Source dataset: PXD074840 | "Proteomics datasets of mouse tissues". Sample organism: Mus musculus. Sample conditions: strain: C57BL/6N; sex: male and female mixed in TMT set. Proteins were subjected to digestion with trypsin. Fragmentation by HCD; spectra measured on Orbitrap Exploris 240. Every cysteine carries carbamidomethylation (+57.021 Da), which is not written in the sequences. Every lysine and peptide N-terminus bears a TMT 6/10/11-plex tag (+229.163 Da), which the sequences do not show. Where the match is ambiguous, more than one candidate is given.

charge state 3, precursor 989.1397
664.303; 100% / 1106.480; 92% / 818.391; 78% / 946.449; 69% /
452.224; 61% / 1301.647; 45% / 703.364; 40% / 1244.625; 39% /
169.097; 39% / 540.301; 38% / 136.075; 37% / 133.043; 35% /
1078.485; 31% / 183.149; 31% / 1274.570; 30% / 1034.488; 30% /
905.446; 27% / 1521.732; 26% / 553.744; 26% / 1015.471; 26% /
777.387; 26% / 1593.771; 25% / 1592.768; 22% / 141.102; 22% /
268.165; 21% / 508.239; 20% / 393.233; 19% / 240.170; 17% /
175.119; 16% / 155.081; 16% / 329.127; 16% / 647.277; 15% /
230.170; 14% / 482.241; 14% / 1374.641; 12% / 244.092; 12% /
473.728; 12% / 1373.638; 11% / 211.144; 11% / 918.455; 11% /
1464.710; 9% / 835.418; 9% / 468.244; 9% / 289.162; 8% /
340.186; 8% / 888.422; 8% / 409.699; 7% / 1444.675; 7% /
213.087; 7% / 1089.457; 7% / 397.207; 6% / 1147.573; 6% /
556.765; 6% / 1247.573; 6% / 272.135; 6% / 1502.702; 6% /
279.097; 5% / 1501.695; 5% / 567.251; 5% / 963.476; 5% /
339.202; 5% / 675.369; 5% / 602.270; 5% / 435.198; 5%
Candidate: YFYDQCPAVAGYGPIEQLPDYNR (99%)
Elemental formula: C133[13C]4H194N31[15N]O40S
Monoisotopic mass: 2964.3955 Da
Mass error: +0.6 ppm
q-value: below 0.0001
Protein: Cytochrome b-c1 complex subunit 1, mitochondrial (Uqcrc1, Q9CZ13)
Protein positions: 448-470
Neutral mass: 2964.397 Da
Matched peaks: 133.04: imm(C(cam)) | 136.08: imm(Y) | 141.10: internal PA-CO | 155.08: internal GP | 169.10: internal PA | 175.12: y1 | 183.15: internal PI-CO | 211.14: internal PI | 213.09: internal PD | 230.17: cleaved tag | 244.09: internal DQ | 268.17: internal PAV | 272.14: y2-NH3 | 279.10: internal YD | 289.16: y2 | 329.13: internal CPA | 339.20: internal QLP | 340.19: internal PIE | 393.23: b1 | 397.21: internal GPIE | 435.20: y3-NH3 | 452.22: y3 | 468.24: internal PIEQ | 540.30: b2 | 567.25: y4 | 647.28: y5-NH3 | 664.30: y5 | 675.37: a3 | 703.36: b3 | 777.39: y6 | 818.39: b4 | 888.42: y7-NH3 | 905.45: y7 | 918.46: a5 | 946.45: b5 | 1034.49: y8 | 1078.49: a6 | 1089.46: b6-NH3 | 1106.48: b6 | 1147.57: y9 | 1244.63: y10 | 1274.57: b8 | 1301.65: y11 | 1373.64: b9 | 1374.64: b9 iso1 | 1444.68: b10 | 1464.71: y12 | 1501.70: b11 | 1502.70: b11 iso1 | 1521.73: y13 | 1592.77: y14 | 1593.77: y14 iso1